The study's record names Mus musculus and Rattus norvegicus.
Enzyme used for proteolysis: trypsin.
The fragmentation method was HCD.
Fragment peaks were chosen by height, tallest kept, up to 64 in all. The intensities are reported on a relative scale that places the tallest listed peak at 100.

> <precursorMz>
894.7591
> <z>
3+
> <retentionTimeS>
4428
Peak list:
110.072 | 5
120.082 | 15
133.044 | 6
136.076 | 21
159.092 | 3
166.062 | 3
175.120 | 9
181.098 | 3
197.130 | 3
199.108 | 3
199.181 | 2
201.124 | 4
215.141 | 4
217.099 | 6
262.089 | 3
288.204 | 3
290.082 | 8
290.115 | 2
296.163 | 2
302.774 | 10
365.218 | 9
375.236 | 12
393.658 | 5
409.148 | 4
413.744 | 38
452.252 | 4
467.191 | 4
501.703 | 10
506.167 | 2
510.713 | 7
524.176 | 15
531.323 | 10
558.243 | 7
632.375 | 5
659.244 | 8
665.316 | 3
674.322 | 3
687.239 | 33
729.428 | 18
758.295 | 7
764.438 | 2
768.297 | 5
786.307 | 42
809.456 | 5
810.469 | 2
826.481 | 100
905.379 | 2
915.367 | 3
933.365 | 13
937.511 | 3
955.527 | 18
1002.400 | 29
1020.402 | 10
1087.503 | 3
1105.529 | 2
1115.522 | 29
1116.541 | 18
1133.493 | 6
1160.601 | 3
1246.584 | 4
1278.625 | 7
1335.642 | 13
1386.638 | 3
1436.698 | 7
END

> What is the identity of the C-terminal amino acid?
R (arginine).

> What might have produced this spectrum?
1. [Formyl]-HGGEDYVFSLLTGYC[Carbamidomethyl]EPPTGVSLR (strong, 90%)

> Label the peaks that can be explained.
110.072 = immonium H | 120.082 = immonium F | 133.044 = immonium C(cam) | 136.076 = immonium Y | 166.062 = b1 | 175.120 = y1 | 181.098 = int PT-18 | 197.130 = int LT-18 | 199.108 = int PT | 201.124 = int SL | 215.141 = int LT | 262.089 = int C[Carbamidomethyl]E-28 | 288.204 = y2 | 290.082 = int C[Carbamidomethyl]E | 296.163 = int PPT | 365.218 = y7(2+) | 375.236 = y3 | 393.658 = b7(2+) | 409.148 = b4 | 413.744 = y8(2+) | 452.252 = int PPTGV | 467.191 = b8(2+) | 501.703 = b9-18(2+) | 506.167 = b5-18 | 510.713 = b9(2+) | 524.176 = b5 | 531.323 = y5 | 558.243 = b10-18(2+) | 632.375 = y6 | 659.244 = a6 | 665.316 = b12-18(2+) | 674.322 = b12(2+) | 687.239 = b6 | 729.428 = y7 | 768.297 = b7-18 | 786.307 = b7 | 809.456 = y8-17 | 826.481 = y8 | 915.367 = b8-18 | 937.511 = y9-18 | 955.527 = y9 | 1002.400 = b9-18 | 1020.402 = b9 | 1133.493 = b10 | 1246.584 = b11 | 1278.625 = y11 | 1335.642 = y12 | 1386.638 = b13-18 | 1436.698 = y13

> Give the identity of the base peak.
The identity of the m/z 826.481 peak is y8: the last 8 residues (PPTGVSLR), charge 1+.

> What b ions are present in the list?
b1, b4, b5, b6, b7, b8, b9, b10, b11 and b12.